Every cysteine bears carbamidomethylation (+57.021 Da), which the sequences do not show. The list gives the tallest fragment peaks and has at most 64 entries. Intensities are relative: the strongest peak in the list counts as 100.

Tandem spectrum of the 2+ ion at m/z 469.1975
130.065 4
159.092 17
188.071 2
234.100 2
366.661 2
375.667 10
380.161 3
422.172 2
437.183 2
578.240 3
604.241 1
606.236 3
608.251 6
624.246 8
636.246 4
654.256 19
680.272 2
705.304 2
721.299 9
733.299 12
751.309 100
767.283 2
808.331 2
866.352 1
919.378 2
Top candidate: ADNGFMPW (prob. 95%)
Calculated monoisotopic mass: 936.3800 Da; Error: +0.5 ppm; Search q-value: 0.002; Protein match: Sodium/potassium-transporting ATPase subunit alpha (eat-6, Q27461); Measured neutral mass: 936.380 Da; Cleavage: one end was not made by the enzyme
Matched peaks: 751.309 (y6+); 159.092 (imm W); 733.299 (b7+); 608.251 (a6+); 636.246 (b6+); 705.304 (a7+); 866.352 (y7+)

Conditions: The sample comes from Caenorhabditis elegans. Sample details: strain: syp-4::ha(ie29); gfp::cosa-1(meIs8); genotype: HA-tagged SYP-4, GFP-tagged COSA-1; material: meiotic nuclei from germline; time: young adult (48 hours after L1); medium: peptone-enriched nematode growth medium with E. coli OP50; treatment: bait: anti-HA antibody (SYP-4::HA); extract: anti-HA immunoprecipitation, in-gel digestion. Enzymatic digestion was performed using chymotrypsin.